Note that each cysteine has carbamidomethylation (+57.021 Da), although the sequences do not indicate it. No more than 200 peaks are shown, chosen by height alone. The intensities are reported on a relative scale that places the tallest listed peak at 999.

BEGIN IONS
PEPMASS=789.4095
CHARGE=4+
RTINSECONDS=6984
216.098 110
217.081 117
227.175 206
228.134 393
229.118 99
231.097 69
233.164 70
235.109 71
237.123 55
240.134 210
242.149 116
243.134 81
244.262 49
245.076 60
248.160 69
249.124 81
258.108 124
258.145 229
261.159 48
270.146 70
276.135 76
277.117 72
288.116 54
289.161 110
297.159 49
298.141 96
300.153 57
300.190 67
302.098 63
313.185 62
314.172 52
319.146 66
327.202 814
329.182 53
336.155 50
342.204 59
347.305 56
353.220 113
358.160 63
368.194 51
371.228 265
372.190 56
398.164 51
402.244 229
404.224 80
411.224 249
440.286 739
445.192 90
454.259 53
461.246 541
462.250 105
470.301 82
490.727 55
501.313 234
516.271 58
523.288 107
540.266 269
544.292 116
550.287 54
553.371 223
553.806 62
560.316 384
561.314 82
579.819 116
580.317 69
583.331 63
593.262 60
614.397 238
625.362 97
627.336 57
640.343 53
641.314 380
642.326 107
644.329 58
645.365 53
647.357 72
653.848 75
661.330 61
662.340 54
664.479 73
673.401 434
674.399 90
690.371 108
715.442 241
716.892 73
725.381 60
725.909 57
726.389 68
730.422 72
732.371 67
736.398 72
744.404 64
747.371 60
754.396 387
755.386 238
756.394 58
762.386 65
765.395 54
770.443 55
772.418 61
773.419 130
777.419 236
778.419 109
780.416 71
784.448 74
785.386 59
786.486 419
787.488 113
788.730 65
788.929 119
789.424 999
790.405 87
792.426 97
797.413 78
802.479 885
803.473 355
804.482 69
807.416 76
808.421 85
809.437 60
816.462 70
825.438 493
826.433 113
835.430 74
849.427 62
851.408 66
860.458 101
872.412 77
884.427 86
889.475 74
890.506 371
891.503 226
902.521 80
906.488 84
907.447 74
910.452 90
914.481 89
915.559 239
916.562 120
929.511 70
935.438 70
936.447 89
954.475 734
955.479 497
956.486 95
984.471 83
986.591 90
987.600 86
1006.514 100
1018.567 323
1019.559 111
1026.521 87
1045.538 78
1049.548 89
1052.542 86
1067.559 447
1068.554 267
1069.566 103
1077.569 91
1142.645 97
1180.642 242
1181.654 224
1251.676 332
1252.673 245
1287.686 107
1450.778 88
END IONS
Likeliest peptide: AVSLVTDSTSTFLSQTTYALIEAITEYTK via the M+1 peak
Confidence in the match: high
Mods: none | Elemental formula: C141H225N31O50 | Calculated monoisotopic mass: 3152.6017 Da | Source protein: Diablo IAP-binding mitochondrial protein (DIABLO, Q9NR28) | Location: 77-105 | Taxon: Homo sapiens | Residues the ladder does not order: A1-S3, T6-Y18, T28-K29
Fragment annotation:
240.134  b3-H2O
248.160  y2
258.145  b3
300.190  VSL internal
314.172  IEA internal
329.182  LSQ internal
336.155  STF internal
353.220  b4-H2O
371.228  b4
411.224  y3
470.301  b5
540.266  y4
641.314  y5
754.396  y6
755.386  b8-H2O
756.394  b8-H2O isotope
807.416  y7-H2O
808.421  y7-H2O isotope
825.438  y7
954.475  y8
955.479  y8 isotope
956.486  y8 2nd isotope
1049.548  y9-H2O
1067.559  y9
1068.554  y9 isotope
1069.566  y9 2nd isotope
1180.642  y10
1181.654  y10 isotope
1251.676  y11
1252.673  y11 isotope

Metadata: Taxonomy: Homo sapiens. Sample details: material: lung tissue; clinical group: lung adenocarcinoma tumor; method: nanoLC-MS/MS, Q Exactive Plus, data-dependent, label-free. Proteins were subjected to digestion with trypsin. Fragmentation: HCD.